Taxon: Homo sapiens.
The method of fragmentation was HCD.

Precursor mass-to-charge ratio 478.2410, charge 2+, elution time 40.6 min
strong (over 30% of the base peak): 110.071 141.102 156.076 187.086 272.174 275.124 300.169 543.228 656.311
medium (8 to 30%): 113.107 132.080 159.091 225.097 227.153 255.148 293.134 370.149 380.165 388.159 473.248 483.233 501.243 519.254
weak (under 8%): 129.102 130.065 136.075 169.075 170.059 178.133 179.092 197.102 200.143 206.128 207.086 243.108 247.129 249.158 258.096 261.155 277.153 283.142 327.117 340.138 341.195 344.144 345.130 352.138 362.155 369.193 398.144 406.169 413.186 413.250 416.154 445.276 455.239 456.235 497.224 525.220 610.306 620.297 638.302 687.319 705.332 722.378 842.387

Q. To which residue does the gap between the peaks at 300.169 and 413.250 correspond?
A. The observed gap, 113.081, agrees with the residue mass of leucine or isoleucine (L/I), 113.084.

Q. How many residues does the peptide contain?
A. 7 residues in total.

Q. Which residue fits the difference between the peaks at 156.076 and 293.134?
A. The two peaks differ by 137.058; this matches histidine (H), residue mass 137.059.

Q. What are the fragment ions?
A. y1 (156.076); y2 (293.134); y3 (380.165); y4 (543.228); y5 (656.311); y6 (842.387); b2 (300.169); b3 (413.250); y2-18 (275.124); y3-18 (362.155); y4-18 (525.220); y5-18 (638.302); a2 (272.174); internal-SH-28 (197.102); internal-SH-18 (207.086); internal-SH (225.097); internal-IY-28 (249.158); internal-IY (277.153); internal-YSH-18 (370.149); internal-YSH (388.159); internal-IYSH (501.243); immonium H (110.071); immonium Y (136.075); immonium W (159.091)

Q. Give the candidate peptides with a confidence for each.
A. LWIYSHH
Confidence: 0.99

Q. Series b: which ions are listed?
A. b2 and b3.

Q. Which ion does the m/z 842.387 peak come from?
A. m/z 842.387 is due to y6, that is, the last 6 residues (WIYSHH), charge 1+.